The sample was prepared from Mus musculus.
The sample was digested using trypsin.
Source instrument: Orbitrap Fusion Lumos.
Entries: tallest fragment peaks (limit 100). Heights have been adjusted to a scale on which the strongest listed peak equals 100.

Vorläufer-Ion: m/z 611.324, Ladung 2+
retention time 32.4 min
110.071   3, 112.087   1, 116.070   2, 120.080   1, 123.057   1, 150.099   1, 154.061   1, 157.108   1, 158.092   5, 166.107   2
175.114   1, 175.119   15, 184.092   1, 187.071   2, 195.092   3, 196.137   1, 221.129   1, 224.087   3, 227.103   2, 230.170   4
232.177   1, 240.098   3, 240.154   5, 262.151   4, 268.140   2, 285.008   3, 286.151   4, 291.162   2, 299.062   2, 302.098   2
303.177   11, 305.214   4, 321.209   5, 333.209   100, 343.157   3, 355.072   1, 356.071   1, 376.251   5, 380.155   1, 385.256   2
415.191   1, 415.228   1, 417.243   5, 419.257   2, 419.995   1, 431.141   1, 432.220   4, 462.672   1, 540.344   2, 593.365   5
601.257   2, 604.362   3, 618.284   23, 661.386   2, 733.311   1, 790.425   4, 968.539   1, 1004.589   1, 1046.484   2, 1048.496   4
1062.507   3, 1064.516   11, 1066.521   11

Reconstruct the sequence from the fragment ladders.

The neutral mass is 1220.633 Da for the 2+ precursor at m/z 611.324.

Start at 19.018 (water plus a proton) and follow the y series from the C-terminus:
y1 175.119: +156.101 = R
y2 303.177: +128.058 = Q
y3 432.220: +129.043 = E
y(n) 618.284: +186.064 = a gap that could be W, or A + D, or E + G
y(n) 733.311: +115.027 = D
Taking the last y ion from MH+ leaves 488.33 = a gap that could be A + L/I, after taking off the terminal +304.21

b-ion ladder, read starting at the N-terminus, from a single proton (1.007):
b1 376.251: +375.244 = A with the terminal +304.21
b3 604.362: +228.111 = a gap that could be D + L/I, or E + V, or M + P
b4 661.386: +57.024 = G
b5 790.425: +129.039 = E
Delta mass, final b ion to full peptide (MH+ minus water): 413.21 = a stretch of undetermined residues

Across the two ladders, b 376.251 to the complement of y 733.311: 113.09 = L/I

Result: (+304.21)-AIDGEEQR, 1220.632 Da (calculated). Caveat: nothing in these steps tells L from I.

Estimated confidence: very high, 99%
Fragment annotation: y(5) 618.28, y(1) 175.12, y(2) 303.18, b(1) 376.25, y(1)-NH3 158.09, b(5) 790.43, y(2)-NH3 286.15, y(3) 432.22, intact tag 305.21, b(3) 604.36, int(DGE) 302.10, b(4) 661.39, y(5)-NH3 601.26, int(DGEE) 431.14, y(1)-H2O 157.11, R-NH3 immonium 112.09, y(3)-NH3 415.19, y(6) 733.31